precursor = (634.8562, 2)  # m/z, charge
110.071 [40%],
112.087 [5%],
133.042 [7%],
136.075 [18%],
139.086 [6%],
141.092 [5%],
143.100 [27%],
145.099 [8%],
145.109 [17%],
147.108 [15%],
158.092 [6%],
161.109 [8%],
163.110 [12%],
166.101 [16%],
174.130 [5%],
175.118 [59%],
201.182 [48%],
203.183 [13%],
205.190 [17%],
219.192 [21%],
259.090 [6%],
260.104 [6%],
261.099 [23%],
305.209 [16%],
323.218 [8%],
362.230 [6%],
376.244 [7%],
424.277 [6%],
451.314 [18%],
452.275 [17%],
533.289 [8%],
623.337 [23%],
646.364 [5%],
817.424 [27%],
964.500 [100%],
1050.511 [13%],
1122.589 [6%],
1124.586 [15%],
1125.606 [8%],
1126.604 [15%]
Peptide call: [+304.2054]-FGNIC[+57.0215]VVR
How sure: 0.95
Competing matches: none
Formula: C49[13C]7H93N16[15N]O14S; Monoisotopic mass: 1267.7014 Da; Bonds covered: 3 of 7
Annotated peaks:
ion	m/z
R-NH3 immonium	112.087
C(cam) immonium	133.042
y_1-NH3	158.092
y_1	175.118
cleaved tag	305.209
a_1	424.277
b_1	452.275
b_3	623.337
y_5	646.364
y_7	817.424

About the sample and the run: Proteolysis: trypsin. Measured on Q Exactive.